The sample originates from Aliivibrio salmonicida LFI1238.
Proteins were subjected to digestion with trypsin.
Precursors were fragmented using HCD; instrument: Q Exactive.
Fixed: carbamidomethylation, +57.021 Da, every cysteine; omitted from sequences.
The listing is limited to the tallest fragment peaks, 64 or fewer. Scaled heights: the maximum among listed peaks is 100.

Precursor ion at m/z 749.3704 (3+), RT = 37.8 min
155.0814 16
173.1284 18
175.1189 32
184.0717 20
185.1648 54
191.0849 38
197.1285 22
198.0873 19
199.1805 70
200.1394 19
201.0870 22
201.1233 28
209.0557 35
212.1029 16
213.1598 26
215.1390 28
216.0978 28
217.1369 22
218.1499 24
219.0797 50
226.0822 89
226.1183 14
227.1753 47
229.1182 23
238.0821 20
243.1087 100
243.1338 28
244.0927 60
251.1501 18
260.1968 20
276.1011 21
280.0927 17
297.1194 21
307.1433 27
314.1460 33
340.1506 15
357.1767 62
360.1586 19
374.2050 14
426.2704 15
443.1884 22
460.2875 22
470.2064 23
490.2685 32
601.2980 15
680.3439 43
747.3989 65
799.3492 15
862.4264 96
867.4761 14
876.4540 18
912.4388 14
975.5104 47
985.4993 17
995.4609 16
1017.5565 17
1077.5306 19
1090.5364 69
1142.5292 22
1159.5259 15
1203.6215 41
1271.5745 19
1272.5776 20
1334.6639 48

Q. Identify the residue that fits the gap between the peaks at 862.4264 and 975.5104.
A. Here the gap is 113.0840, a match for leucine or isoleucine (L/I) with its residue mass of 113.0841.

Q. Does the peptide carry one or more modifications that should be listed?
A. None.

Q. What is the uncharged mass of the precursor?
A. Computed: 2245.089 Da. Method: (m/z − 1.00728) × 3.

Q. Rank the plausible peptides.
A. NQAEIDQIMIDLDGTENKAK
Estimated probability: 0.99

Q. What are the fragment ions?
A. 200.1394: y2-H2O | 201.1233: y2-NH3 | 218.1499: y2 | 226.0822: b2-NH3 | 243.1087: b2 | 297.1194: b3-NH3 | 314.1460: b3 | 357.1767: internal IDQ | 360.1586: internal MID | 374.2050: y7(2+) | 443.1884: b4 | 460.2875: y4 | 747.3989: y7 | 862.4264: y8 | 912.4388: b8 | 975.5104: y9 | 1090.5364: y10 | 1203.6215: y11 | 1334.6639: y12

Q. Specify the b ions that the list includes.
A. b2, b3, b4 and b8.

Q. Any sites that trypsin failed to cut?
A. The chain stayed uncut after K18, which makes 1.